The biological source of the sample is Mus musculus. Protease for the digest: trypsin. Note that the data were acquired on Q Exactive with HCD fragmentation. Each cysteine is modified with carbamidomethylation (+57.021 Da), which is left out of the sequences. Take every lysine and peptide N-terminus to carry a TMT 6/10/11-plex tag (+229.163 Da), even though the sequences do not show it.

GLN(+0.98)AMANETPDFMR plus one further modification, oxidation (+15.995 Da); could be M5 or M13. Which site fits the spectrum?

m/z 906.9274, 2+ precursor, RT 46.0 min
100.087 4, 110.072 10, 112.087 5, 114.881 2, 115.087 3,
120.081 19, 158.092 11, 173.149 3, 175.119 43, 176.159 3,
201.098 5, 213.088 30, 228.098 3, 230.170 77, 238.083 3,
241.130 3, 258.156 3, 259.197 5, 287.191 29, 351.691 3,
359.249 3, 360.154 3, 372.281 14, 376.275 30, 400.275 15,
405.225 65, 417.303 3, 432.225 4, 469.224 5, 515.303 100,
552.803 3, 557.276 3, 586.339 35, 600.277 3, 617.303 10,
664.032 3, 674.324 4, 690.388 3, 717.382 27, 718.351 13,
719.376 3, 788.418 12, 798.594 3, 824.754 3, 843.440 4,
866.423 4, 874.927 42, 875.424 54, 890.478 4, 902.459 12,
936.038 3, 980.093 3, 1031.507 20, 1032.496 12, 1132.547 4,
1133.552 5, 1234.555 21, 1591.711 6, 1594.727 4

The modified residue is M13: GLN(+0.98)AMANETPDFM(+15.99)R. The site that agrees with b5 at 717.382, b7 at 902.459 and b8 at 1031.507 is M13 and not M5.

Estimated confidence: 0.99
Fragment assignments:
m/z 112.087: R-NH3 immonium
m/z 120.081: F immonium
m/z 158.092: y1-NH3
m/z 175.119: y1
m/z 213.088: PD internal
m/z 230.170: tag ion
m/z 258.156: y2-CH4SO
m/z 259.197: a1
m/z 287.191: b1
m/z 360.154: PDF internal
m/z 372.281: a2
m/z 400.275: b2
m/z 405.225: y3-CH4SO
m/z 469.224: y3
m/z 515.303: b3
m/z 586.339: b4
m/z 617.303: y5-CH4SO
m/z 717.382: b5
m/z 718.351: y6-CH4SO
m/z 788.418: b6
m/z 874.927: precursor-CH4SO^2
m/z 875.424: precursor-CH4SO^2 iso1
m/z 902.459: b7
m/z 1031.507: b8
m/z 1132.547: b9
m/z 1133.552: b9 iso1
m/z 1234.555: y11-CH4SO